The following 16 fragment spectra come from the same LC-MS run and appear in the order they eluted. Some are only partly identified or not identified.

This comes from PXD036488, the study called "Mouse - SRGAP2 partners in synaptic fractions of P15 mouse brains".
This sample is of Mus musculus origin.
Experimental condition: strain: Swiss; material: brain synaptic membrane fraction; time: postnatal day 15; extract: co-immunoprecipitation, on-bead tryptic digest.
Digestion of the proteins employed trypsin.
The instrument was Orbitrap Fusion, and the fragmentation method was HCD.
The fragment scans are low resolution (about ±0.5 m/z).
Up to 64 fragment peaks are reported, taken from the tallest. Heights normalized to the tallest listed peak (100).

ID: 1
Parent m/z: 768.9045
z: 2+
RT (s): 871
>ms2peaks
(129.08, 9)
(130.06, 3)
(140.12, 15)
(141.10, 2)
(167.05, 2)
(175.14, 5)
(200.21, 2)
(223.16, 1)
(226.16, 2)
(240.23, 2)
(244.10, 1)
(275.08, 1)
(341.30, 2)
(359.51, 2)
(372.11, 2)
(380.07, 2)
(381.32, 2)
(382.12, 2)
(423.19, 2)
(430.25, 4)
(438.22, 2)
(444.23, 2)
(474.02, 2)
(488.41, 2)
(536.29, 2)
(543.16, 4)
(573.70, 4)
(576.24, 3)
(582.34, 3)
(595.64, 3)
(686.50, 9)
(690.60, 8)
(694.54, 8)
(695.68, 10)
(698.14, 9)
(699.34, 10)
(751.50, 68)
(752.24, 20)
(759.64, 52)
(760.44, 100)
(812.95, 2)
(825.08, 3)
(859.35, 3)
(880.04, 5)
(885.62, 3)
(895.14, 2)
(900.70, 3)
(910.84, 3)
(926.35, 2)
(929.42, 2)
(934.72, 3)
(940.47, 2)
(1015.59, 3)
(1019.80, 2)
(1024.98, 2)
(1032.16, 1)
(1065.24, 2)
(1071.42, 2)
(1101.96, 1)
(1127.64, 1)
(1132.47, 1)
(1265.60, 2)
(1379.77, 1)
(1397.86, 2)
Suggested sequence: unassigned
Precursor neutral mass: 1535.794 Da

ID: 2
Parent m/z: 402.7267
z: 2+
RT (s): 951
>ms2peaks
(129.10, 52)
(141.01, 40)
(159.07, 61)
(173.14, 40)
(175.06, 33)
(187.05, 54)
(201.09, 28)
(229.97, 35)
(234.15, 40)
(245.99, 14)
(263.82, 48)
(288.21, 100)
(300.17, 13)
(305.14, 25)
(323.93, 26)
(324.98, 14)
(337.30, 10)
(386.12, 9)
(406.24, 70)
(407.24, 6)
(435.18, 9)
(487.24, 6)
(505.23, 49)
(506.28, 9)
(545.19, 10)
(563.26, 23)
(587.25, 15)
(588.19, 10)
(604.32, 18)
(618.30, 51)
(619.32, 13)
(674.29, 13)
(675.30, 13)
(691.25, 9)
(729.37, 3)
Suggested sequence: GELVTASK - 90%
Precursor mass error: -0.0 ppm
Backbone bonds with an ion: 5 of 7
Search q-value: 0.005
Protein match: Alpha-adducin (Add1, Q9QYC0)
Position in protein: 536-543
Precursor neutral mass: 803.439 Da
Order not fixed by the main ion series: G1-E2, S7-K8
Explained peaks: 234.15 (y2), 305.14 (y3), 406.24 (y4), 505.23 (y5), 618.30 (y6), 187.05 (b2), 300.17 (b3), 129.10 (y1-H2O), 487.24 (y5-H2O), 729.37 (y7-H2O), 159.07 (a2), 407.24 (y4 13C), 506.28 (y5 13C), 619.32 (y6 13C)

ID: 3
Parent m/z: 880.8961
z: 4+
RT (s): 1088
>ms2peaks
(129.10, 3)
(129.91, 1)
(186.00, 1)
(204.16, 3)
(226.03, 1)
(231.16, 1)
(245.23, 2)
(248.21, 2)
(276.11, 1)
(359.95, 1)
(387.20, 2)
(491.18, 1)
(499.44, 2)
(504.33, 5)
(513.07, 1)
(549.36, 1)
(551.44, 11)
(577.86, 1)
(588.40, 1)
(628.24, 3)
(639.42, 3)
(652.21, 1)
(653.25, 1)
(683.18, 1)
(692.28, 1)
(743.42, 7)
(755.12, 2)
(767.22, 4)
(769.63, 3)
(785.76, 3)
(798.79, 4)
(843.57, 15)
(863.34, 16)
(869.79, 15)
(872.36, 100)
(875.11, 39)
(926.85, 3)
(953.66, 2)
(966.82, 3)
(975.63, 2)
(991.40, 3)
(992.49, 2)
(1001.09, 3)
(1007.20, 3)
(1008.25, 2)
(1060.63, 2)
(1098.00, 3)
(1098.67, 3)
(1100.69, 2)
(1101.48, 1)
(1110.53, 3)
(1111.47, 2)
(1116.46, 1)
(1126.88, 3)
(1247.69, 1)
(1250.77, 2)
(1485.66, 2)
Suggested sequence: no confident match
Precursor neutral mass: 3519.555 Da

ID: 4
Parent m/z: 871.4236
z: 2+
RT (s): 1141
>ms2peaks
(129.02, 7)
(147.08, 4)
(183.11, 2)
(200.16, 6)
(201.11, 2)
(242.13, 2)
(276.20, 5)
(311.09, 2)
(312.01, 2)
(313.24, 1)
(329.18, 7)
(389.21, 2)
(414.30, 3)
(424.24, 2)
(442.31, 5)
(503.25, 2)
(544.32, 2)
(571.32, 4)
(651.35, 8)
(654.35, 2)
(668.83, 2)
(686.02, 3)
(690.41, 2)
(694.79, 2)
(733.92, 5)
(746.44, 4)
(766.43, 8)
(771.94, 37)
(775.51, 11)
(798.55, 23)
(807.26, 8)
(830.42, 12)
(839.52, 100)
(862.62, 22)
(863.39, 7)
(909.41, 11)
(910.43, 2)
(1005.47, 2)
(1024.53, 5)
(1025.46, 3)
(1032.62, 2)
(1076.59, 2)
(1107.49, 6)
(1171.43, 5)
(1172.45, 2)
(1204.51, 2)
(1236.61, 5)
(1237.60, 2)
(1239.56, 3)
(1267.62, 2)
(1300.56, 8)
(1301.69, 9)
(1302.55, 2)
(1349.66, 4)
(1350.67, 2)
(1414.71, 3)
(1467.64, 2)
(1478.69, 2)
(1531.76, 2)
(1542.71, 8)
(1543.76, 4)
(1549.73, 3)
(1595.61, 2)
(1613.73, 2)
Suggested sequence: KAEIEM(ox)DYSRNLEK - 99%
Precursor mass error: -1.5 ppm
Backbone bonds with an ion: 12 of 13
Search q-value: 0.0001
Protein match: SLIT-ROBO Rho GTPase-activating protein 2 (Srgap2, Q91Z67)
Position in protein: 56-69
Precursor neutral mass: 1740.833 Da
Order not fixed by the main ion series: S9-R10
Explained peaks: 147.08 (y1), 276.20 (y2), 389.21 (y3), 503.25 (y4), 746.44 (y6), 909.41 (y7), 1024.53 (y8), 1171.43 (y9), 1300.56 (y10), 1542.71 (y12), 771.94 (y12^2), 807.26 (y13^2), 200.16 (b2), 329.18 (b3), 442.31 (b4), 571.32 (b5), 1239.56 (b10), 733.92 (b12^2), 129.02 (y1-H2O), 183.11 (b2-NH3), 311.09 (b3-H2O), 424.24 (b4-H2O), 414.30 (a4), 798.55 (b13^2 or y13-H2O^2), 862.62 (precursor-H2O^2), 910.43 (y7 13C), 1025.46 (y8 13C), 1172.45 (y9 13C), 1543.76 (y12 13C)

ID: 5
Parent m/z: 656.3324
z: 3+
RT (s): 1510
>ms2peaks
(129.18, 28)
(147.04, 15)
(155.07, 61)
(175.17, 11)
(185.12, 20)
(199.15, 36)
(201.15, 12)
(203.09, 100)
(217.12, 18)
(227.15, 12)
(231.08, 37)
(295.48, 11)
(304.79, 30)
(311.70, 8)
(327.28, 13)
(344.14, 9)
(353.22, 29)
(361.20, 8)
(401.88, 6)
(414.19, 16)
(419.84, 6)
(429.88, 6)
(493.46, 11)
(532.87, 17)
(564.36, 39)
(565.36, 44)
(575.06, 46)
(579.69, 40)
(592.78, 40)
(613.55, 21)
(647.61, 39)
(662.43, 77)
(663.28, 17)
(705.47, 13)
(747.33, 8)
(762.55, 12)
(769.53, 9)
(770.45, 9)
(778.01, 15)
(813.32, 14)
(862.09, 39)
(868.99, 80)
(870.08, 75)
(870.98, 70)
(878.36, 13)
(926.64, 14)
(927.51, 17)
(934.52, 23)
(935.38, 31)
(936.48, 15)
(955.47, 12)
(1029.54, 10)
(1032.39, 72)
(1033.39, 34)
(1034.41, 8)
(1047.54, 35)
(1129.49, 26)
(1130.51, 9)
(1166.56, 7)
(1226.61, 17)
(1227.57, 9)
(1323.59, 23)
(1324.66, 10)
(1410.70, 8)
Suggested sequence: VMPTKSPPPPGGGSLGMNSR - 99%
Precursor mass error: -0.5 ppm
Backbone bonds with an ion: 11 of 19
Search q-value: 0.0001
Protein match: Myocyte-specific enhancer factor 2A (Mef2a, Q60929)
Position in protein: 248-267
Precursor neutral mass: 1965.975 Da
Order not fixed by the main ion series: P3-K5, G12-L15, G16-S19
Explained peaks: 175.17 (y1), 564.36 (y5), 878.36 (y9), 935.38 (y10), 1032.39 (y11), 1129.49 (y12), 565.36 (y12^2), 1226.61 (y13), 613.55 (y13^2), 1323.59 (y14), 662.43 (y14^2), 1410.70 (y15), 868.99 (y18^2), 579.69 (y18^3), 934.52 (y19^2), 231.08 (b2), 419.84 (b8^2), 747.33 (y7-NH3), 203.09 (a2), 936.48 (y10 13C), 1033.39 (y11 13C), 1130.51 (y12 13C), 1227.57 (y13 13C), 1324.66 (y14 13C)

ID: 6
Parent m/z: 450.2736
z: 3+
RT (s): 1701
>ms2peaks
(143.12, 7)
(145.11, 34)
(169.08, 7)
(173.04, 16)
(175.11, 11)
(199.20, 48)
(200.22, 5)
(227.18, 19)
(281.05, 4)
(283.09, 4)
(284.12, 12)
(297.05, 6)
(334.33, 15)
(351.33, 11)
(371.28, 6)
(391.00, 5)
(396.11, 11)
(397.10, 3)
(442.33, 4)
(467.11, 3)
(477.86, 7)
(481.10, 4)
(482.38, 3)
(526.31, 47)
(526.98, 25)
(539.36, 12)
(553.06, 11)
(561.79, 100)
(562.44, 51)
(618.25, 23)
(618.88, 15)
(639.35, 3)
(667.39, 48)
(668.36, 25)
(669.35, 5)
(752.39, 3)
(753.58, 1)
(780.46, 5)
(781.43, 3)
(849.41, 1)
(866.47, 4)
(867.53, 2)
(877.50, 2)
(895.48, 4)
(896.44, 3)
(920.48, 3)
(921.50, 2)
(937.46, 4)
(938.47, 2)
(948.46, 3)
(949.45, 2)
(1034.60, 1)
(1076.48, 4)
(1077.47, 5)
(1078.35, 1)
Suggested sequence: IIAPANLERPVR - 99%
Precursor mass error: +0.2 ppm
Backbone bonds with an ion: 7 of 11
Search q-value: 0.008
Protein match: Abl interactor 2 (Abi2, P62484)
Position in protein: 124-135
Precursor neutral mass: 1347.799 Da
Order not fixed by the main ion series: N6-R9, P10-V11
Explained peaks: 175.11 (y1), 371.28 (y3), 442.33 (y7^2), 477.86 (y8^2), 526.31 (y9^2), 351.33 (y9^3), 561.79 (y10^2), 618.25 (y11^2), 227.18 (b2), 639.35 (y5-NH3), 866.47 (y7-NH3), 553.06 (y10-H2O^2), 199.20 (a2), 867.53 (y7-NH3 13C)

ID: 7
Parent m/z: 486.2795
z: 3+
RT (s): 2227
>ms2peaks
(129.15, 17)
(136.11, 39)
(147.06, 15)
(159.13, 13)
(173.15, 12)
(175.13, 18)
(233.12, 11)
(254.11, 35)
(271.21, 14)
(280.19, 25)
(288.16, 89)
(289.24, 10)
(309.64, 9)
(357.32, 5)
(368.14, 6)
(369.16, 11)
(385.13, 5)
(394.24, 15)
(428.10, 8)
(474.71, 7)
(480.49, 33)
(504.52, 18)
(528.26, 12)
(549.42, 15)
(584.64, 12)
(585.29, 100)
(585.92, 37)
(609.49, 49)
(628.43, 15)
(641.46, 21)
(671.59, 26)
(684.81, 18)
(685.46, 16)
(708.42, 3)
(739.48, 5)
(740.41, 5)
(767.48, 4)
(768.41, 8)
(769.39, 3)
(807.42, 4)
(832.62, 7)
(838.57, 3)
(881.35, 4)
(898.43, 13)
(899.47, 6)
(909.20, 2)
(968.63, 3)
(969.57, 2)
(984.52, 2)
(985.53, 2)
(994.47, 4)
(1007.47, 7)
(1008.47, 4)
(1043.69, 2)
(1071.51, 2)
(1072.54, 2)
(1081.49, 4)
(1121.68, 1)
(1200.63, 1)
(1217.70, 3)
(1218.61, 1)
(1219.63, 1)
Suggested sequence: ASLLRELDRDLR - 99%
Precursor mass error: +0.6 ppm
Backbone bonds with an ion: 5 of 11
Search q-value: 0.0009
Protein match: Protein bassoon (Bsn, O88737)
Position in protein: 2947-2958
Precursor neutral mass: 1455.817 Da
Order not fixed by the main ion series: A1-S2, L3-E6, L7-D8, R9-D10
Explained peaks: 175.13 (y1), 288.16 (y2), 280.19 (y4^2), 394.24 (y6^2), 159.13 (b2), 898.43 (b8), 585.29 (b10^2), 254.11 (b3-H2O), 357.32 (a4), 271.21 (b5^2 or y2-NH3), 480.49 (precursor-H2O^3)

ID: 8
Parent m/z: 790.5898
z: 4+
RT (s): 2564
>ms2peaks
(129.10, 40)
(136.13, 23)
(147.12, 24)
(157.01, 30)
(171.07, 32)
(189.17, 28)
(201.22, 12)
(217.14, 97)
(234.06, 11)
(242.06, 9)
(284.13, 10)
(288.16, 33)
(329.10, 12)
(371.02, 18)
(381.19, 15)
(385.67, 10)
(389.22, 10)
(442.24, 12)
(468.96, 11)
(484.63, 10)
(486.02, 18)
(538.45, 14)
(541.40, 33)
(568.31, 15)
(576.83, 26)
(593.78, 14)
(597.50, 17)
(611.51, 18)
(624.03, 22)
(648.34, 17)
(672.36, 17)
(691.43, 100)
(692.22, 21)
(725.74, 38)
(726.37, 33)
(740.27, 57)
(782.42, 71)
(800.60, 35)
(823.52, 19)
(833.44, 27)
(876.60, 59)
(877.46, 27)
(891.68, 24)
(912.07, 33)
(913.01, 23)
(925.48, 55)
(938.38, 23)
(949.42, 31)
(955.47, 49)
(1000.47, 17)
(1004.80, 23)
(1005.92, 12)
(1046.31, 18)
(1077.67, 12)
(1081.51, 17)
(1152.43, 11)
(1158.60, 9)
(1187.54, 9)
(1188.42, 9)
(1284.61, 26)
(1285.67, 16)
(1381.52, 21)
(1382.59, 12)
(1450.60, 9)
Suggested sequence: unassigned
Precursor neutral mass: 3158.330 Da

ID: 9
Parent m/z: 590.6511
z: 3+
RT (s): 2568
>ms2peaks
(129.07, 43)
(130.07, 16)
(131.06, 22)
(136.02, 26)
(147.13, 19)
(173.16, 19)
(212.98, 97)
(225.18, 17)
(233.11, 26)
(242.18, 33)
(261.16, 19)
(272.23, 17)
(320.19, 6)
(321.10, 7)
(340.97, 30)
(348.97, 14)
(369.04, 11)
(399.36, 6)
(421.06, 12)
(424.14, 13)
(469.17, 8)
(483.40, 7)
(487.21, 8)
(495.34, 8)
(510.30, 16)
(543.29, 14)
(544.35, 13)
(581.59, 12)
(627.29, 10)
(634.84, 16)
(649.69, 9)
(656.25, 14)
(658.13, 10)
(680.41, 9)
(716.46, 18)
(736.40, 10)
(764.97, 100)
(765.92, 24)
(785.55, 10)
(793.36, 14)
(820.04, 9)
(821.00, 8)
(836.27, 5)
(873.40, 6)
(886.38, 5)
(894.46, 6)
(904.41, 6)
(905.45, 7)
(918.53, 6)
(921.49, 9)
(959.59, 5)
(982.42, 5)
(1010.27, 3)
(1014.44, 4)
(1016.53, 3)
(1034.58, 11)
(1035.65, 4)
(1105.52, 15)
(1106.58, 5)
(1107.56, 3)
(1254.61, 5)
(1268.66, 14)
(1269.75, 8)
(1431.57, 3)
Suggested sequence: IQPYYALQHSFFKK - 99%
Precursor mass error: +0.8 ppm
Backbone bonds with an ion: 9 of 13
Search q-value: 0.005
Protein match: Dual specificity tyrosine-phosphorylation-regulated kinase 1A (Dyrk1a, Q61214)
Position in protein: 468-481
Precursor neutral mass: 1768.931 Da
Order not fixed by the main ion series: I1-Q2, S10-K13
Explained peaks: 147.13 (y1), 656.25 (y5), 793.36 (y6), 921.49 (y7), 1034.58 (y8), 1105.52 (y9), 1268.66 (y10), 634.84 (y10^2), 1431.57 (y11), 716.46 (y11^2), 764.97 (y12^2), 510.30 (y12^3), 242.18 (b2), 736.40 (b6), 129.07 (y1-H2O), 904.41 (y7-NH3), 1016.53 (y8-H2O), 820.04 (y13-H2O^2), 225.18 (b2-NH3), 321.10 (b3-H2O), 959.59 (b8-H2O), 136.02 (Imm-Y), 1035.65 (y8 13C), 1106.58 (y9 13C), 1269.75 (y10 13C)

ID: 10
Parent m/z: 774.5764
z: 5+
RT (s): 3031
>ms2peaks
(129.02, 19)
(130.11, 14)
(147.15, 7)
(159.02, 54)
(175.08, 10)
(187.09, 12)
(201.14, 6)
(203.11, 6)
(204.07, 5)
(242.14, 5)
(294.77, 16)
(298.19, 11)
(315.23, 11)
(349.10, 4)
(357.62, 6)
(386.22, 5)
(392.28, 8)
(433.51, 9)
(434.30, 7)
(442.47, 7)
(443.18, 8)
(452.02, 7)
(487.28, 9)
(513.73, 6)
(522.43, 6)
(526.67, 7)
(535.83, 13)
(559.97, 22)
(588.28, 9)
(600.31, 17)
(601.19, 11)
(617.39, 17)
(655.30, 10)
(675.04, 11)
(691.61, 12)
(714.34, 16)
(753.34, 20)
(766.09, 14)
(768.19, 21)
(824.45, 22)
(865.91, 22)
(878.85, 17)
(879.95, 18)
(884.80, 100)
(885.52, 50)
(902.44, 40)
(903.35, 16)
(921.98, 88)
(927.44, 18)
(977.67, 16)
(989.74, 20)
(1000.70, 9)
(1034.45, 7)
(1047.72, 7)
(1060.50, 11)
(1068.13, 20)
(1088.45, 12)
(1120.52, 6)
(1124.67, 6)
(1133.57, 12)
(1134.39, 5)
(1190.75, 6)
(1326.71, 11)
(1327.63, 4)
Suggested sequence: no confident match
Precursor neutral mass: 3867.846 Da

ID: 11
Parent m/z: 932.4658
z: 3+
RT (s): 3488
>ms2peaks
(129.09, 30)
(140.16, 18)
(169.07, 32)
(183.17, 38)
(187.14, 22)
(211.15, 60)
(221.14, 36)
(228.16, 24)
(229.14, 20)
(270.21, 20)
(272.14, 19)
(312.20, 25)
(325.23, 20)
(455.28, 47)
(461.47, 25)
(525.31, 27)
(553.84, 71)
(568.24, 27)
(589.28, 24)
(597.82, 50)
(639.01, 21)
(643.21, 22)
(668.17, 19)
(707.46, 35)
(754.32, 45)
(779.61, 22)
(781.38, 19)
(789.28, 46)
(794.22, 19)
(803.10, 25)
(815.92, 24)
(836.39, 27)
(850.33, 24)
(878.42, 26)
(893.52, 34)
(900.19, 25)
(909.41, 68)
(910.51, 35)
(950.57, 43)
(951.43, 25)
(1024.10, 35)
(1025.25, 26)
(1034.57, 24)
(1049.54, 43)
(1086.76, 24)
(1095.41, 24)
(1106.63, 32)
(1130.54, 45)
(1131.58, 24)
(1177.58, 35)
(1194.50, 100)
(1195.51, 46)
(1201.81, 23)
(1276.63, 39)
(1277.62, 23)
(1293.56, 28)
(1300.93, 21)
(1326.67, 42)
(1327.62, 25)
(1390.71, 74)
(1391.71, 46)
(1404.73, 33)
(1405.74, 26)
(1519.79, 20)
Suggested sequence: unknown
Precursor neutral mass: 2794.376 Da

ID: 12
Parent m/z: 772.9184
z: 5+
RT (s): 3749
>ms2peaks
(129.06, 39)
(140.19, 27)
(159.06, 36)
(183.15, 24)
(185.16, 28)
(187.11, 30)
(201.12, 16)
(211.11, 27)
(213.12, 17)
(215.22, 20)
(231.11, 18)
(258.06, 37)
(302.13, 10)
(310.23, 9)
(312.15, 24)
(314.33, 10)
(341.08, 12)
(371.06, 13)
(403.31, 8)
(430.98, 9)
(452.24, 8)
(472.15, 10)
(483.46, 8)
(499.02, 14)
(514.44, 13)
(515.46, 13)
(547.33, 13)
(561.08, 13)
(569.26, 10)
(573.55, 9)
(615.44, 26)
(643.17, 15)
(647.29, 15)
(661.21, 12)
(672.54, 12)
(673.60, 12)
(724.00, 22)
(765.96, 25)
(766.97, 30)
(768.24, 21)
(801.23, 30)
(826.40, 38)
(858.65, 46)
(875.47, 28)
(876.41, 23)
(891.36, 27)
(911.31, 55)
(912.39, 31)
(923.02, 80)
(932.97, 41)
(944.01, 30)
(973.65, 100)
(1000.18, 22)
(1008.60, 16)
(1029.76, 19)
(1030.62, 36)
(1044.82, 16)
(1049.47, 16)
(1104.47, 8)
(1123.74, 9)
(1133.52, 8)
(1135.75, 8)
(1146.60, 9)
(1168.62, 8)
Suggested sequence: unassigned
Precursor neutral mass: 3859.556 Da

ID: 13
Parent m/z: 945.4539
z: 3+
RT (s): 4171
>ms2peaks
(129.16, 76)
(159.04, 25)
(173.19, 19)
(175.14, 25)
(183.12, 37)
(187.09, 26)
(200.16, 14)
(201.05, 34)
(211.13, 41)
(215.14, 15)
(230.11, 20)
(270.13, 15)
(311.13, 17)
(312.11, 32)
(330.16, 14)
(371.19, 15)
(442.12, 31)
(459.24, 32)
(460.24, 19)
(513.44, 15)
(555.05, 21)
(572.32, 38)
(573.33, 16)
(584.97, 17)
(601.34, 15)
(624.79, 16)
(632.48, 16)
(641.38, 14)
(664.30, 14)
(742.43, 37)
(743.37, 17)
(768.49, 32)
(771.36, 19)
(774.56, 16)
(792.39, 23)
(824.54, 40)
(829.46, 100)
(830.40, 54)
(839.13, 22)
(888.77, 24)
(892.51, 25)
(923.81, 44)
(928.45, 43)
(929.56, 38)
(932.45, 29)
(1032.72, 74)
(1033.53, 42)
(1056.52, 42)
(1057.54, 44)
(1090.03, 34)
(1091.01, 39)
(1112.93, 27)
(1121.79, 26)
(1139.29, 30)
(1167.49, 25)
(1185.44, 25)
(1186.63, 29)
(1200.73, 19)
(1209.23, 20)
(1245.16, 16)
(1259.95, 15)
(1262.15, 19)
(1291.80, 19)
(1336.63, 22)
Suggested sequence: not identified
Precursor neutral mass: 2833.340 Da

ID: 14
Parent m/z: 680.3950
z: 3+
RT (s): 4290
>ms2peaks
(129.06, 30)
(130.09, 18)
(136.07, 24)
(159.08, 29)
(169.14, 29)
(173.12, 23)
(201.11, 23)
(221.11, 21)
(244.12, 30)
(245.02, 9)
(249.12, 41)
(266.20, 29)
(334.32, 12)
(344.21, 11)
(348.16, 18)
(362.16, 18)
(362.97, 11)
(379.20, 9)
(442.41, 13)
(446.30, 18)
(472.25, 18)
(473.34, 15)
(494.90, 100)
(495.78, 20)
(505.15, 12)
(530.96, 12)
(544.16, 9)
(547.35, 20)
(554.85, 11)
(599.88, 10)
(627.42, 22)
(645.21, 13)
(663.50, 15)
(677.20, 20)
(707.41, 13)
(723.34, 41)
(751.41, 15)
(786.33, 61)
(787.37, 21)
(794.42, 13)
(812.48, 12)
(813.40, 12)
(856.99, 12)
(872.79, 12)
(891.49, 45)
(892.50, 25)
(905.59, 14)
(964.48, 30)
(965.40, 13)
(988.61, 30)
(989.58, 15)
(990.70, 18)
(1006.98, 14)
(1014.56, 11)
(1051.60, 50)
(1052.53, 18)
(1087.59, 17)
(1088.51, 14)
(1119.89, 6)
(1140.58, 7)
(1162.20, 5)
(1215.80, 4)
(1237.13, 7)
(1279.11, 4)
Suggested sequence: APAPPAPLAPPAPPAPPALTPK - 90%
Precursor mass error: +0.8 ppm
Backbone bonds with an ion: 10 of 21
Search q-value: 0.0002
Protein match: EH domain-binding protein 1 (Ehbp1, Q69ZW3)
Position in protein: 399-420
Precursor neutral mass: 2038.163 Da
Order not fixed by the main ion series: A1-P2, A3-A6, P7-A9, P10-A12, P17-L19, P21-K22
Explained peaks: 244.12 (y2), 173.12 (y3^2), 723.34 (y7), 362.16 (y7^2), 794.42 (y8), 891.49 (y9), 446.30 (y9^2), 988.61 (y10), 494.90 (y10^2), 627.42 (y13^2), 169.14 (b2), 505.15 (b6), 786.33 (b9), 1051.60 (b12), 707.41 (b16^2), 129.06 (y1-H2O), 787.37 (b9 13C), 892.50 (y9 13C), 989.58 (y10 13C), 1052.53 (b12 13C)

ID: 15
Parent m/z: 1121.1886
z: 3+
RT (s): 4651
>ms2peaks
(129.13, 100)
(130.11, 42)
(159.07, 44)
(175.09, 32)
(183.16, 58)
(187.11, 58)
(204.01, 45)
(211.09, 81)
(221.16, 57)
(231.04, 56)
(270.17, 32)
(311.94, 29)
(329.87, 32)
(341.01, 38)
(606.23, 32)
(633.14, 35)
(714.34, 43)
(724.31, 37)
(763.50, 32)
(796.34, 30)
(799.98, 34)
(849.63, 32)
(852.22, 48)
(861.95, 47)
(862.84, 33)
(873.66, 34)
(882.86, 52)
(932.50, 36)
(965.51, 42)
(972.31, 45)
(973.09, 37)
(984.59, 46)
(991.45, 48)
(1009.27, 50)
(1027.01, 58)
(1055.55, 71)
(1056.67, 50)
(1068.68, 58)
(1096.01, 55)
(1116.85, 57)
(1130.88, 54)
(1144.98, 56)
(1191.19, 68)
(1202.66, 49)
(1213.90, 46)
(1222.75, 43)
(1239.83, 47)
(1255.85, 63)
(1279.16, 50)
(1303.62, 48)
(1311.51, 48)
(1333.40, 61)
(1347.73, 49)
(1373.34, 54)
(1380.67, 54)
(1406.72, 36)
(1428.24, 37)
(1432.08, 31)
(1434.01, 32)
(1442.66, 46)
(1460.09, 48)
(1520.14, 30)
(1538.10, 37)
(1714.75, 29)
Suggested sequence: none found
Precursor neutral mass: 3360.544 Da

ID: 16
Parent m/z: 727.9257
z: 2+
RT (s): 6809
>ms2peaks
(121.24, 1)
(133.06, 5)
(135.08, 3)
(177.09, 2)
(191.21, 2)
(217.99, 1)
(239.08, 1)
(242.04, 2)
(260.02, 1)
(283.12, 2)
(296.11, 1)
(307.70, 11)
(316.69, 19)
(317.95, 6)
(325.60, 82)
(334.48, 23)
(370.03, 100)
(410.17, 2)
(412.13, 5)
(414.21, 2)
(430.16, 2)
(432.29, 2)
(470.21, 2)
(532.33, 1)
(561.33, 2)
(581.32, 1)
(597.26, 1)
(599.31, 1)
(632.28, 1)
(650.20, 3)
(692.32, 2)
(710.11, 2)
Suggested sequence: no reliable match
Precursor neutral mass: 1453.837 Da